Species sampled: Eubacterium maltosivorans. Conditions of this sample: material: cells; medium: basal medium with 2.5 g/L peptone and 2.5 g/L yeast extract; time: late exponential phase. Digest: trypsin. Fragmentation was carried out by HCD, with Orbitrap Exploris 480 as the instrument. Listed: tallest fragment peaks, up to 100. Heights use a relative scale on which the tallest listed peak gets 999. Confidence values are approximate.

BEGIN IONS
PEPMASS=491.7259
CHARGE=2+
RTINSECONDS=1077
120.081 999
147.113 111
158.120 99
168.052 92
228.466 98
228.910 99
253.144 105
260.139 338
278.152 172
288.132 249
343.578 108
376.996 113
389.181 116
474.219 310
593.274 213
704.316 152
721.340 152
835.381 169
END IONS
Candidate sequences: {"FNQWEMK": "99%"}
Modifications: none | Calculated monoisotopic mass: 981.4378 Da | Precursor error: -0.6 ppm | Bond coverage: 5 of 6 | Precursor neutral mass: 981.437 Da | Order not shown by the fragments: W4-E5
Identified fragments: 120.08 imm. F | 288.13 y4-H2O++ | 593.27 y4 | 278.15 y2 | 835.38 y6 | 721.34 y5 | 704.32 y5-NH3 | 389.18 y3-H2O | 147.11 y1